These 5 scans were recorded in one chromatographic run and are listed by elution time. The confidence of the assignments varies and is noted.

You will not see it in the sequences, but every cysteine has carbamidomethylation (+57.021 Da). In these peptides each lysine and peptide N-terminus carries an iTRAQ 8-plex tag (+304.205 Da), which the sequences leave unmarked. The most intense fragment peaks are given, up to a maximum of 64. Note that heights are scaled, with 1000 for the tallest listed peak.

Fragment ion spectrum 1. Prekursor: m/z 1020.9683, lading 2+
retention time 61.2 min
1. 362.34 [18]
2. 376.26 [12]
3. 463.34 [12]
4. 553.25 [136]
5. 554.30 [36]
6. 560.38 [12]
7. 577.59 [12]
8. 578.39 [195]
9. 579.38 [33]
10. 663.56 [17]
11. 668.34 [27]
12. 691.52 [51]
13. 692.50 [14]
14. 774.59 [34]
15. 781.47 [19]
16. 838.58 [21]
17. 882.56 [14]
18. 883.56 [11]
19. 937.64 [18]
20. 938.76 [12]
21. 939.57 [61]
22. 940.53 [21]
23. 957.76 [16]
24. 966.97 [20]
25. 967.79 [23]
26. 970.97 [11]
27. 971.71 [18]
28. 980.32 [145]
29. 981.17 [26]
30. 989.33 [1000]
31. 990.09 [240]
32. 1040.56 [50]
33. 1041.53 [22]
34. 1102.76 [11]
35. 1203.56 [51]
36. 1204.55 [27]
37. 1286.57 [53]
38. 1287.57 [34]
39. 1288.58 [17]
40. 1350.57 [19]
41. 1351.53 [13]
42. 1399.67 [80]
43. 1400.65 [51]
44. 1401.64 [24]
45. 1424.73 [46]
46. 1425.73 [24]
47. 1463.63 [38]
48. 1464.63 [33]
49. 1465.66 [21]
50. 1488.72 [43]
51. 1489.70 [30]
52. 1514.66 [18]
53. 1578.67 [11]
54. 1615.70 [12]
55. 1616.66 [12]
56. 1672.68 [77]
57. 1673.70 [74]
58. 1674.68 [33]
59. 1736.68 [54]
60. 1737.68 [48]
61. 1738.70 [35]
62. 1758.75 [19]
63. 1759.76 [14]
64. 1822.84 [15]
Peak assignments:
- y3 +CW(+31.99)R, 553.25
- y4 +D, 668.34
- y7 +GTL, 939.57
- y8 +T, 1040.56
- y9 +Y, 1203.56
- y11 +IM(+15.99), 1463.63
- b3 +GTD, 578.39
- b4 +I, 691.52
- b5 +M(+15.99), 838.58
- b11, 1488.72
- y3 iso1, 554.30
- b3 iso1, 579.38
- b4 iso1, 692.50
- y7 iso1, 940.53
- y8 iso1, 1041.53
- y9 iso1, 1204.55
- y11 iso1, 1464.63
- b11 iso1, 1489.70
Putative peptide: GTDIM(+15.99)YTGTLDCW(+31.99)R (fairly confident)
Formula: C79[13C]7H133N22[15N]O30S2 | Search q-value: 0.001

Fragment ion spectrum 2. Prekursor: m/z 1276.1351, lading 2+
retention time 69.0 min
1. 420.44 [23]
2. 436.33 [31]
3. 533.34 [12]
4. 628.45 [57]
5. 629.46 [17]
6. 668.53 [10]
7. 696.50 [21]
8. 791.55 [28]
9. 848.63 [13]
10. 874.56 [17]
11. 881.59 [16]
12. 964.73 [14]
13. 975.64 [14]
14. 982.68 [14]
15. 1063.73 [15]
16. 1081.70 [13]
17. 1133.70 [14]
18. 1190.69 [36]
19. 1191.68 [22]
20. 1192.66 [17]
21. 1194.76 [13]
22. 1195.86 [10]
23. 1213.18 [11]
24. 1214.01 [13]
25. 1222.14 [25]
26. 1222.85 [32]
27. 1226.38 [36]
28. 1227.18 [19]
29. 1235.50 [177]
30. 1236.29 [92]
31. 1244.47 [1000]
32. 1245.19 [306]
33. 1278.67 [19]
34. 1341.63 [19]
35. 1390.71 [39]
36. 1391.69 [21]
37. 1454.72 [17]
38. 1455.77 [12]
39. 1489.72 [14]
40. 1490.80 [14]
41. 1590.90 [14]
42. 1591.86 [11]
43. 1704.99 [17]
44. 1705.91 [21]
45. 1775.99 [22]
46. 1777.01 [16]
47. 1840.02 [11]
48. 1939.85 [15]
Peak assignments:
- y6, 628.45
- y7 +Y, 791.55
- b1 +D, 420.44
- b3 +LY, 696.50
- y6 iso1, 629.46
Putative peptide: DLYANTVLSGGTTM(+31.99)YPGIADR (tentative)

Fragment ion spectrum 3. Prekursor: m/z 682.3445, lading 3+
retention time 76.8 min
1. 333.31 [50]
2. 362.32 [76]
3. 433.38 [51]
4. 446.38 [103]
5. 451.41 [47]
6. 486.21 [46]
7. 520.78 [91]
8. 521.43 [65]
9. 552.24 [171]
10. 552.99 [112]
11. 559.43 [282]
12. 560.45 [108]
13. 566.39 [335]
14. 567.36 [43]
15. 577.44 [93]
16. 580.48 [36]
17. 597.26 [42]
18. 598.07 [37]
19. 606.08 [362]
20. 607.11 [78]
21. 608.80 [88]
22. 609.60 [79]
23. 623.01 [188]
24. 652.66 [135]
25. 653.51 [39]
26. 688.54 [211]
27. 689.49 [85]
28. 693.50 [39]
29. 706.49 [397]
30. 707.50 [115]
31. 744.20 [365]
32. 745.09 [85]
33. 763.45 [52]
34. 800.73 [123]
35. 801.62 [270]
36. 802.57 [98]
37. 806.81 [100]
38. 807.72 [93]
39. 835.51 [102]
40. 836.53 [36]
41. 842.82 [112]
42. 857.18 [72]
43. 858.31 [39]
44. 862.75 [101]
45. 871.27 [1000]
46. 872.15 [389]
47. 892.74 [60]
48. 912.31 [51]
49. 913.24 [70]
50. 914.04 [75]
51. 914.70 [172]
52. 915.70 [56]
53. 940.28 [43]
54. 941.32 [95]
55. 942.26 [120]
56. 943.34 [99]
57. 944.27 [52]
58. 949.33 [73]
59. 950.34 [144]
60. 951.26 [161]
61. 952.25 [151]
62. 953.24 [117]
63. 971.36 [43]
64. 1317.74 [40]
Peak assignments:
- y3 +ASR, 333.31
- y4 +L, 446.38
- y5 +I, 559.43
- y6 +E, 688.54
- y7 +I, 801.62
- y8 +L, 914.70
- y11 +ENC, 1317.74
- y14(2+) +GTD(+21.98), 806.81
- y15(2+) +A, 842.82
- b1 +G, 362.32
- b2 +A, 433.38
- b8(2+), 566.39
- b9(2+) +L, 623.01
- b11(2+) +IE, 744.20
- b12(2+) +I, 800.73
- b13(2+) +L, 857.18
- b14(2+) +A, 892.74
- y5 iso1, 560.45
- y6 iso1, 689.49
- y7 iso1, 802.57
- y8 iso1, 915.70
Putative peptide: GAGTDENCLIEILASR and a sodium ion in place of a proton (+21.982 Da), position not fixed by the fragments (fairly confident)

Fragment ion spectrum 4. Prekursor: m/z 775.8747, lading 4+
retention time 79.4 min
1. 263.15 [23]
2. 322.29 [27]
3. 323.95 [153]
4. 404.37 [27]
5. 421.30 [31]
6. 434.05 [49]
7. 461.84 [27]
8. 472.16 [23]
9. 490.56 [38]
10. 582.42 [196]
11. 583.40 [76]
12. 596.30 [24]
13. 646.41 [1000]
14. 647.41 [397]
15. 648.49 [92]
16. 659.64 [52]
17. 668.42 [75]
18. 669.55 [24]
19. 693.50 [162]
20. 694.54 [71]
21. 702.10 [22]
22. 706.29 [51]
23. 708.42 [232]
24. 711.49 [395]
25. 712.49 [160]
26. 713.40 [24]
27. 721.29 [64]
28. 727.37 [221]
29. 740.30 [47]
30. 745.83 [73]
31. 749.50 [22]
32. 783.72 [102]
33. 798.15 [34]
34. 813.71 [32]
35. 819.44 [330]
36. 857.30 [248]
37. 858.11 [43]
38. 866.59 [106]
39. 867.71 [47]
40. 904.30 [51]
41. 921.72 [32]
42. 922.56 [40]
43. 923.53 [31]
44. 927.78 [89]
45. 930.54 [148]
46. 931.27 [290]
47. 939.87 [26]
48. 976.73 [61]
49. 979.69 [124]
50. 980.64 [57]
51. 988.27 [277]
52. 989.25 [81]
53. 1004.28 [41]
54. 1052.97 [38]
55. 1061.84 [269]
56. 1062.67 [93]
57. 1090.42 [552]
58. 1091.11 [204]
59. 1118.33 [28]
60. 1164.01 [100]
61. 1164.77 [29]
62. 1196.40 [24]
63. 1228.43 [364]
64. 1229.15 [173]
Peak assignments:
- y2 +M(+15.99)R, 322.29
- y3 +V, 421.30
- y5 +PQ, 646.41
- y5(2+), 323.95
- y7 +FE, 922.56
- y7(2+), 461.84
- y16(2+), 1004.28
- y18(2+) +LD, 1118.33
- b1 +V, 404.37
- b3 +TY, 668.42
- b5 +VV, 866.59
- b11(2+), 783.72
- b16(2+), 1090.42
- b17(2+) +F, 1164.01
- b18(2+) +E, 1228.43
- b4-H2O, 749.50
- b6 or y8, 979.69
- b15(2+) or y17(2+), 1061.84
- y5 iso1, 647.41
- b3 iso1, 669.55
- b5 iso1, 867.71
Putative peptide: VTYVVLDEADRM(+31.99)FDMGFEPQVM(+15.99)R (tentative); or VTYVVLDEADRMFDM(+31.99)GFEPQVM(+15.99)R (doubtful)
Too few site-determining ions to place the modification firmly.

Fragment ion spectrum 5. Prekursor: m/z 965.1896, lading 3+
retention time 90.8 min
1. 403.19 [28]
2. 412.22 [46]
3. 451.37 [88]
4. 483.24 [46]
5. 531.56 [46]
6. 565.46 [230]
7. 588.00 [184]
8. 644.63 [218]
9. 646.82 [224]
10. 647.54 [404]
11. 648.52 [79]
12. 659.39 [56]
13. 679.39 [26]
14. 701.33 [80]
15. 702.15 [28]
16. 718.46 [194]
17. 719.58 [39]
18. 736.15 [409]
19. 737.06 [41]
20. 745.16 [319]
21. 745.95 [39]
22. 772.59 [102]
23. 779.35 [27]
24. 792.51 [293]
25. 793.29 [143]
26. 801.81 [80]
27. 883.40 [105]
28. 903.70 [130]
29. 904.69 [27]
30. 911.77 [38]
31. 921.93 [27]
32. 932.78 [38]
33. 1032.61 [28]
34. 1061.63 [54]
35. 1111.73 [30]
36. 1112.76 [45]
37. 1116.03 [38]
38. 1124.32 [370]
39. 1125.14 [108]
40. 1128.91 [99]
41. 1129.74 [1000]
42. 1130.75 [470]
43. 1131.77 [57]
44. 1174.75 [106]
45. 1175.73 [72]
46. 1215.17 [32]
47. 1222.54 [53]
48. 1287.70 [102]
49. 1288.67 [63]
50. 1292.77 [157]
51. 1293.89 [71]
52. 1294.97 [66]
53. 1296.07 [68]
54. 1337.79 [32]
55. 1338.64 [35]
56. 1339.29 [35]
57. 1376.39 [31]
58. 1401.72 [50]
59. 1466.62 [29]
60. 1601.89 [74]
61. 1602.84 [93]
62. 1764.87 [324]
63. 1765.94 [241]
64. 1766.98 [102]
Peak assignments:
- y1 +K, 451.37
- y3 +PV, 647.54
- y4 +A, 718.46
- y6 +GQ, 903.70
- y7 +E, 1032.61
- y8 +P, 1129.74
- y8(2+), 565.46
- y9 +Y, 1292.77
- y9(2+), 646.82
- b4, 659.39
- b5 +L, 772.59
- b8 +CEL, 1174.75
- b8(2+), 588.00
- b9 +I, 1287.70
- b9(2+), 644.63
- b10 +N, 1401.72
- b11(2+) +S, 745.16
- b12 +L, 1601.89
- b12(2+), 801.81
- b13 +Y, 1764.87
- b13(2+), 883.40
- b18(2+), 1124.32
- b20(2+) +PV, 1222.54
- y8-H2O, 1111.73
- y8-NH3, 1112.76
- b11-H2O(2+), 736.15
- b12-H2O(2+), 792.51
- b10(2+) or y4-NH3, 701.33
- y3 iso1, 648.52
- y4 iso1, 719.58
- y6 iso1, 904.69
- y8 iso1, 1130.75
- b8 iso1, 1175.73
- b9 iso1, 1288.67
- y9 iso1, 1293.89
- b13 iso1, 1765.94
Putative peptide: DGT(-18.01)VLCELINSLYPEGQAPVK (tentative); or D(-18.01)GTVLCELINSLYPEGQAPVK (tentative)
Too few site-determining ions to place the modification firmly.

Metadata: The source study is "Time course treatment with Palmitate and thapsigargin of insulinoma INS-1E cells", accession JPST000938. In terms of species, the sample is from Rattus rattus. Conditions of this sample: material: INS-1E insulinoma cells; strain: INS-1E. Digestion protease: trypsin. Instrument: LTQ Orbitrap Velos (fragmentation by CID). MS2 resolution: low (0.5 m/z tolerance).